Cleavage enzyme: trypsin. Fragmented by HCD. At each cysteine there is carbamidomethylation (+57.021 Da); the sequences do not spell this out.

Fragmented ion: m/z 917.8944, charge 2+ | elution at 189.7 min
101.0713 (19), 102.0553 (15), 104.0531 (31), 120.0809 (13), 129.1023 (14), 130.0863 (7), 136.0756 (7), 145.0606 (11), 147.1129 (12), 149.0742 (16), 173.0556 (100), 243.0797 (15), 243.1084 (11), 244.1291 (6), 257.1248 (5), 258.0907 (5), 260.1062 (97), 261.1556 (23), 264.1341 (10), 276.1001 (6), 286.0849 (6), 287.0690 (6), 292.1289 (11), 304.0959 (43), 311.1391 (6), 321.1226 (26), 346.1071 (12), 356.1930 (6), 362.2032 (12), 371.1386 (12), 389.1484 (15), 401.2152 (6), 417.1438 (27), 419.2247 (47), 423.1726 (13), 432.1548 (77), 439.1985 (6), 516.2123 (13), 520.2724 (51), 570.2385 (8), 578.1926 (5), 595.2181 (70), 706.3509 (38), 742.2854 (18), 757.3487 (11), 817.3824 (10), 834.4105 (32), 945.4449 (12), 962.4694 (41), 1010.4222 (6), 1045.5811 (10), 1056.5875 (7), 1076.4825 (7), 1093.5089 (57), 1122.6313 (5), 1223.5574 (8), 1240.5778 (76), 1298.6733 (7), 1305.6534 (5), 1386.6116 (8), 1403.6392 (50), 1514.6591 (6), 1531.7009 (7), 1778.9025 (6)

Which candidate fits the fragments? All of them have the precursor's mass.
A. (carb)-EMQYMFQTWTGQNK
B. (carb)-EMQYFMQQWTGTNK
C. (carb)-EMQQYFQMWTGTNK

Best fit: B
Matched b and y ions: 11 for A, 17 for B and 11 for C.

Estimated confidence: 99%
Ion assignments: 101.0713 [immonium Q]; 102.0553 [immonium E]; 104.0531 [immonium M]; 120.0809 [immonium F]; 129.1023 [y1-H2O]; 130.0863 [y1-NH3]; 136.0756 [immonium Y]; 145.0606 [a1]; 147.1129 [y1]; 173.0556 [b1]; 244.1291 [y2-NH3]; 257.1248 [QQ internal]; 260.1062 [MQ internal]; 261.1556 [y2]; 264.1341 [QY-CO internal]; 276.1001 [a2]; 286.0849 [b2-H2O]; 292.1289 [QY internal]; 304.0959 [b2]; 311.1391 [YF internal]; 362.2032 [y3]; 401.2152 [y4-H2O]; 419.2247 [y4]; 423.1726 [MQY internal]; 432.1548 [b3]; 439.1985 [QYF internal]; 520.2724 [y5]; 570.2385 [MQYF internal]; 578.1926 [b4-NH3]; 595.2181 [b4]; 706.3509 [y6]; 742.2854 [b5]; 757.3487 [y12-H2O++]; 817.3824 [y7-NH3]; 834.4105 [y7]; 945.4449 [y8-NH3]; 962.4694 [y8]; 1076.4825 [y9-NH3]; 1093.5089 [y9]; 1223.5574 [y10-NH3]; 1240.5778 [y10]; 1386.6116 [y11-NH3]; 1403.6392 [y11]; 1531.7009 [y12]